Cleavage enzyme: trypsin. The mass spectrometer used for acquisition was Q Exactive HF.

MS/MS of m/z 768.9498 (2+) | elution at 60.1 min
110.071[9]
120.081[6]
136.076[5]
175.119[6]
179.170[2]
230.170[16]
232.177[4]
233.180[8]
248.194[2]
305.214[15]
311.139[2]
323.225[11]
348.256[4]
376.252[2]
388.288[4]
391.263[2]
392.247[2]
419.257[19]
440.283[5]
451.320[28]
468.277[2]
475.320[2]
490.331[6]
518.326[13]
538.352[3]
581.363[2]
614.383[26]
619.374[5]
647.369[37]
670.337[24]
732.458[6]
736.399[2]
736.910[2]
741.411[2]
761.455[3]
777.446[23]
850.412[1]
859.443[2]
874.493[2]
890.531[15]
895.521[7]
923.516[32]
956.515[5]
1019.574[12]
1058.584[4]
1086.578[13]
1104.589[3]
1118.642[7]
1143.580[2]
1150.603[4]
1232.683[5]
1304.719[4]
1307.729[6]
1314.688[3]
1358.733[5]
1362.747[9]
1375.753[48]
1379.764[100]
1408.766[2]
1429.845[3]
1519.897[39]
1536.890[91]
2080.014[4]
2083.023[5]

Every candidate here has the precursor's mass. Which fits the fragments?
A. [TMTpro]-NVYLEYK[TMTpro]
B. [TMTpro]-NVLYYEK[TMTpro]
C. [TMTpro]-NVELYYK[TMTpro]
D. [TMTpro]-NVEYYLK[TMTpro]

[TMTpro]-NVELYYK[TMTpro], choice C.

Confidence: 99%
Identified fragments: 1536.890 is precursor; 647.369 is b3; 923.516 is b5; 451.320 is y1; 614.383 is y2; 777.446 is y3; 419.257 is b1; 890.531 is y4; 305.214 is cleaved tag; 1086.578 is b6; 518.326 is b2; 1019.574 is y5; 895.521 is a5; 1118.642 is y6; 490.331 is a2; 136.076 is imm(Y); 619.374 is a3; 1058.584 is a6; 391.263 is a1